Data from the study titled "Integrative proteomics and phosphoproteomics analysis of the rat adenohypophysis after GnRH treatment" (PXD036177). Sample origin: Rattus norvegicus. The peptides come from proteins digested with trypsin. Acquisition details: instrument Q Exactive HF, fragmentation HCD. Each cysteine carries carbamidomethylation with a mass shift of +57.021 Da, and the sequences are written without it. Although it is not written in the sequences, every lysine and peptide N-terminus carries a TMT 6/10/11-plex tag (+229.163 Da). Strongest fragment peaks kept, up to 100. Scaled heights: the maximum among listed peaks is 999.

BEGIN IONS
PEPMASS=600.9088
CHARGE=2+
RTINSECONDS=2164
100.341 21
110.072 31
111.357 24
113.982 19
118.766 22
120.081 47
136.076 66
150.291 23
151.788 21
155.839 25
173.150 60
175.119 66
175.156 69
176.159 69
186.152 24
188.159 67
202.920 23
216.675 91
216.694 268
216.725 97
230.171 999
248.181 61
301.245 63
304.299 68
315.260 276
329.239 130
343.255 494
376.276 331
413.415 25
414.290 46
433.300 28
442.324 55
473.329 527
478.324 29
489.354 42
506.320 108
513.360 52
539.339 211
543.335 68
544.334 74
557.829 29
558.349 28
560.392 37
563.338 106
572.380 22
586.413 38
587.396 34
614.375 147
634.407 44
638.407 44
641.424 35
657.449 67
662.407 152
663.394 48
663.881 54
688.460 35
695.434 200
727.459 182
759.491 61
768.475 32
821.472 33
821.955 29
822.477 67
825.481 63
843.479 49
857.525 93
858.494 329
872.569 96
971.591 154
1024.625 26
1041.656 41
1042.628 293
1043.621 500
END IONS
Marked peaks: 376.276 [y1], 489.354 [y2], 560.392 [y3], 688.460 [y4], 759.491 [y5], 872.569 [y6], 329.239 [b1], 442.324 [b2], 513.360 [b3], 641.424 [b4], 695.434 [b5-NH3], 301.245 [a1], 230.171 [tag ion]
First choice: VIAQALK
Confidence: 90%
Error: +1.9 ppm
Cleavages seen: 6 of 6
Organism: Rattus norvegicus
Precursor neutral mass: 1199.803 Da
Order not shown by the fragments: none